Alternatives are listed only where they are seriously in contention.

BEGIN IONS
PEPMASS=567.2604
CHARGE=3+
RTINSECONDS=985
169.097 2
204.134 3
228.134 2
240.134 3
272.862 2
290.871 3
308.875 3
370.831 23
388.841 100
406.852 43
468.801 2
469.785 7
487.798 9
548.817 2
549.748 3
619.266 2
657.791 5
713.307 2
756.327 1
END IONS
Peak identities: 204.134 is y2, 240.134 is b3-H2O, 619.266 is y6, 657.791 is y12^2+, 713.307 is y13-NH3^2+, 756.327 is y7
Leading candidate: GTVQPAENFHADNDGK
Probability: 90%
PTMs: none
Precursor mass error: -0.2 ppm
Intensity explained: 7%
Cleavages seen: 4 of 15
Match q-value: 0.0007
Residues whose order the peaks leave open: G1-Q4, P5-F9, A11-D14, G15-K16

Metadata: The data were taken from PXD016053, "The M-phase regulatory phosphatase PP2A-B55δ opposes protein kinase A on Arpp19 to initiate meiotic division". This sample is of Xenopus laevis origin. The proteins had been digested by trypsin. The peptides were measured on Q Exactive Plus.